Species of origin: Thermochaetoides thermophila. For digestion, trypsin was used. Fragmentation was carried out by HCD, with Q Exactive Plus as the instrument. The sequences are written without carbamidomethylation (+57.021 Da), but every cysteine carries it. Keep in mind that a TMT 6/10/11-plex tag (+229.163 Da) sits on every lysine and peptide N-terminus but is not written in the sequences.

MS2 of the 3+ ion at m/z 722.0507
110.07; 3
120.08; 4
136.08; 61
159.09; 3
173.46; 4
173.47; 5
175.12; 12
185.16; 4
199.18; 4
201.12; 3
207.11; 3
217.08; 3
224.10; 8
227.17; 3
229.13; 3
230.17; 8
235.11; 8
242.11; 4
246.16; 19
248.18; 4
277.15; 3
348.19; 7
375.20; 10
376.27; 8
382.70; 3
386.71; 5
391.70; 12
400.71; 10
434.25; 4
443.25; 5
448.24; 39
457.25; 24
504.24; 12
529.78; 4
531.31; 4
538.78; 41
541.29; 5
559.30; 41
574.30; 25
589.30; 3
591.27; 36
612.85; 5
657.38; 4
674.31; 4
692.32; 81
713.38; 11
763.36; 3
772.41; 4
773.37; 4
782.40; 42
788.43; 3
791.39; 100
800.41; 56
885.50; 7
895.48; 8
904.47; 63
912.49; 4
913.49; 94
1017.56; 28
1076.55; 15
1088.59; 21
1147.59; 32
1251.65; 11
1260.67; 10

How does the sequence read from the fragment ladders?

Precursor at m/z 722.0507 and 3+, hence neutral mass 2163.130 Da.

We read the y series from the C-terminus, starting from water plus a proton (19.018):
y1 175.12: +156.10 = R
y2 246.16: +71.04 = A
y3 375.20: +129.04 = E
y4 504.24: +129.04 = E
y5 591.27: +87.03 = S
y6 692.32: +101.05 = T
y7 791.39: +99.07 = V
y8 904.47: +113.08 = L/I
y9 1017.56: +113.09 = L/I
y10 1088.59: +71.03 = A
y11 1251.65: +163.06 = Y
The gap from the last y ion to the whole peptide (MH+) is 912.49, which corresponds to a gap, left open

b series read N-terminus first; origin at a proton (1.007):
b? 559.30: +558.29 = a gap, left open
b? 713.38: +154.08 = a mass that would fit G + P
b? 800.41: +87.03 = S
b? 913.49: +113.08 = L/I
b? 1076.55: +163.06 = Y
b? 1147.59: +71.04 = A
b? 1260.67: +113.08 = L/I

Partial sequence: [gap 558.29][gap 154.08]SLYALLVTSEEAR. Leu and Ile weigh the same, so both are written L.

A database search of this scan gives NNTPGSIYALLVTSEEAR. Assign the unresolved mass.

558.29 Da is [+229.1629]-NNT, whose residues add up to 558.296.
154.08 Da is PG, whose residues add up to 154.074.
Whole peptide: calculated 2163.137 Da, measured 2163.130.

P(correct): 99%
Peak assignments:
ion	m/z
y1	175.12
y2	246.16
y3	375.20
y4	504.24
y5	591.27
y6	692.32
y7	791.39
y8	904.47
y9	1017.56
y10	1088.59
y11	1251.65
b3	559.30
b5	713.38
b6	800.41
b7	913.49
b8	1076.55
b9	1147.59
b10	1260.67
y2-NH3	229.13
y6-H2O	674.31
b3-H2O	541.29
b6-H2O	782.40
b7-H2O	895.48
a3	531.31
a6	772.41
a7	885.50
int LL-CO	199.18
int SI	201.12
int YA-CO	207.11
int SE	217.08
int PGS-H2O	224.10
int LL	227.17
int YA	235.11
int PGS	242.11
int IY	277.15
int IYA	348.19
int PGSIYA	589.30
imm Y	136.08
tag ion	230.17